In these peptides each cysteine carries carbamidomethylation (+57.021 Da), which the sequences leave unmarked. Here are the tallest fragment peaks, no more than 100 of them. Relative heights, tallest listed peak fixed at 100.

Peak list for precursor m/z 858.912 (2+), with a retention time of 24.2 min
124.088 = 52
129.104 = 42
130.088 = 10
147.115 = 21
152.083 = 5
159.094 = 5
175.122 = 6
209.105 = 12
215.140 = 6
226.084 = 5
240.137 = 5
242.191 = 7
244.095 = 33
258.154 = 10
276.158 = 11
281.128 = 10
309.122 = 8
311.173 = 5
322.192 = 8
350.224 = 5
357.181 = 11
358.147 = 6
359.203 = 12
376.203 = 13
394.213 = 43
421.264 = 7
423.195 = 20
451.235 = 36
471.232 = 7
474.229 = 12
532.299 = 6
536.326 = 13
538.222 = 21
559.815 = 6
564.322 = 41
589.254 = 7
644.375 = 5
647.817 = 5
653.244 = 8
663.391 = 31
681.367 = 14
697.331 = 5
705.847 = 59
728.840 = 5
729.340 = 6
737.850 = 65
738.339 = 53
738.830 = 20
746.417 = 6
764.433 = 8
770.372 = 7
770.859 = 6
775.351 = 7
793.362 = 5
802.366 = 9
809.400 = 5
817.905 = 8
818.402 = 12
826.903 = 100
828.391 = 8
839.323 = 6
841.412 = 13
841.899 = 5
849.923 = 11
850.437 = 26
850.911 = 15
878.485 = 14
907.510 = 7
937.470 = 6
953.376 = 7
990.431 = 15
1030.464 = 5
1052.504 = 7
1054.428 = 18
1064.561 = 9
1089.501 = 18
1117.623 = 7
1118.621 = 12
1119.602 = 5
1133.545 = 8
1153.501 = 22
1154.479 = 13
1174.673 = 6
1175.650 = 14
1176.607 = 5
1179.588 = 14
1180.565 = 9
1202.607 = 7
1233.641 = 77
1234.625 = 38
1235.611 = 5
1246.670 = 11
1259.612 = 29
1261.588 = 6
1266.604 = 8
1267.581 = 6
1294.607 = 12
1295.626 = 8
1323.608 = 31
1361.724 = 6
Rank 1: IEHGIITNWDDM(ox)EK (99%)
Modified residues: oxidation on M12 | Chemical formula: C74H113N19O26S | Calculated monoisotopic mass: 1715.7825 Da | Explained intensity: 36% | Bond coverage: 10 of 13 | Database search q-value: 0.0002 | Order taken from the database: H3-I6
Explained peaks: 826.90 p-CH4SO++, 737.85 y12++, 705.85 y12-CH4SO++, 129.10 y1-H2O+, 663.39 b6+, 147.12 y1+, 538.22 y4+, 423.20 y3+, 1054.43 y8+, 990.43 y8-CH4SO+, 1179.59 b10+, 878.49 b8+, 1294.61 b11+, 276.16 y2+, 130.09 y1-NH3+, 1064.56 b9+, 802.37 y13++, 764.43 b7+, 653.24 y5+, 589.25 y5-CH4SO+, 953.38 y7+, 746.42 b7-H2O+, 839.32 y6+, 215.14 a2+, 729.34 y12-NH3++, 532.30 b5-H2O+, 647.82 b11++, 728.84 y12-H2O++, 159.09 Imm-W, 793.36 y13-H2O++

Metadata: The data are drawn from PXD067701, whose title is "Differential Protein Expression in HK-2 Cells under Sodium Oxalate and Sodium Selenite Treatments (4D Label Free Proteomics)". The sample was taken from Homo sapiens. Proteins were subjected to digestion with trypsin. Instrument and fragmentation method: Q Exactive, HCD.